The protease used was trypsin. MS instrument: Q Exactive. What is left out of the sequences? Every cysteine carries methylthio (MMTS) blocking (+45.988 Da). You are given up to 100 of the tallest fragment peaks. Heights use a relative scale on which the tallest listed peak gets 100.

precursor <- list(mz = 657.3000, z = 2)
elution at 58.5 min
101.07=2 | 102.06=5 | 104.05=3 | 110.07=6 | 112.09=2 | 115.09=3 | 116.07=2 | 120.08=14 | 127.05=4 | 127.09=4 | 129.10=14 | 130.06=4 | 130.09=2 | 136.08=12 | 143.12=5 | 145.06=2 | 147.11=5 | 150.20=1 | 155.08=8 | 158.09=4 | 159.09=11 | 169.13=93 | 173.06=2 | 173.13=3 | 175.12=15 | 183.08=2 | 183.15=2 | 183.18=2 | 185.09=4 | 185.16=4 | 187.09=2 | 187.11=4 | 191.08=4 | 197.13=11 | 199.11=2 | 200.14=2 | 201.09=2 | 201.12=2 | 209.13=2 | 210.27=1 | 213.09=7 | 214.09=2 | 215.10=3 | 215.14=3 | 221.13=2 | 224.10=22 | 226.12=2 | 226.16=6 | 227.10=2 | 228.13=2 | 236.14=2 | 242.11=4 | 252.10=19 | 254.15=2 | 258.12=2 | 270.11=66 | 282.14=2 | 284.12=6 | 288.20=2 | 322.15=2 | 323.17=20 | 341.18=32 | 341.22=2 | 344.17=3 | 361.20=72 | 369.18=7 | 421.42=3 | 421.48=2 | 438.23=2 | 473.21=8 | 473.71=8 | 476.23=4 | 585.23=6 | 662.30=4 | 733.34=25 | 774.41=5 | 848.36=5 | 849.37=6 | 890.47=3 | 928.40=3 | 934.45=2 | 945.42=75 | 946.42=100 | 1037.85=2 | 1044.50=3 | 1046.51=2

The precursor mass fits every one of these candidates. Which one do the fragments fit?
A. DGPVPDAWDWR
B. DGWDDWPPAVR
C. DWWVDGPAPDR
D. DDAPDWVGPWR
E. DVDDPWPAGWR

A, DGPVPDAWDWR. Matched fragment ions of the b and y series: 12 for A, 2 for B, 1 for C, 2 for D and 3 for E.

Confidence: high, 99%
Peak annotations: 112.09: imm. R-NH3, 145.06: a2, 158.09: y1-NH3, 159.09: imm. W, 173.06: b2, 175.12: y1, 242.11: a3, 252.10: b3-H2O, 254.15: GPV internal, 270.11: b3, 284.12: PDA internal, 341.18: a4, 344.17: y2-NH3, 361.20: y2, 369.18: b4, 473.21: y7^2, 473.71: y7^2 iso1, 476.23: y3, 585.23: PDAWD internal, 662.30: y4, 733.34: y5, 848.36: y6, 928.40: y7-NH3, 945.42: y7, 1044.50: y8